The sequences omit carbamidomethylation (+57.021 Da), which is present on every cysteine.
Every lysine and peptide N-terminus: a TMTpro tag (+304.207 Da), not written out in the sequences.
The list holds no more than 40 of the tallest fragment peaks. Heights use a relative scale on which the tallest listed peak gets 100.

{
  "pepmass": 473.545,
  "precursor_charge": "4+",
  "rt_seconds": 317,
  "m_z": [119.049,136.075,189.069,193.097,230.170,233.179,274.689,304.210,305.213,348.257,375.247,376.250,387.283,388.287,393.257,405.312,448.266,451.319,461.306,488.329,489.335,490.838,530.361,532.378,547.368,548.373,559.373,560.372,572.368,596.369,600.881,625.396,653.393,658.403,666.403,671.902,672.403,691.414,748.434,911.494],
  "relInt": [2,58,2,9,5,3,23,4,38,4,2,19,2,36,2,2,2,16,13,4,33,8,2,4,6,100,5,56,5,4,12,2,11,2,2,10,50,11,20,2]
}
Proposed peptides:
#1 ALAMGYKPK (prob. 99%)
PTMs: only the fixed ones; Monoisotopic mass: 1890.1583 Da; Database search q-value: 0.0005; Precursor neutral mass: 1890.151 Da; Stretches of unproven order: none
Labelled peaks: y2 548.373; immonium Y 136.075; b3 560.372; b7(2+) 672.403; tag ion 305.213; b2 489.335; y2(2+) 274.689; b5 748.434; b1 376.250; y1 451.319; y5(2+) 600.881; b4 691.414; internal GYK 653.393; y3(2+) 490.838; y4(2+) 572.368; internal YK 596.369; a3 532.378; a1 348.257; y2-H2O 530.361; b6 911.494; y6(2+) 666.403; internal MG 189.069

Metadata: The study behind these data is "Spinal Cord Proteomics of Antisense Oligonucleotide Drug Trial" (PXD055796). The sample analysed here came from Homo sapiens. Sample details: run type: fraction series; material: spinal cord tissue; extract: high-pH reversed-phase peptide fraction; fraction: 49. Proteins were cut into peptides with trypsin. MS instrument: Orbitrap Astral | fragmentation: HCD.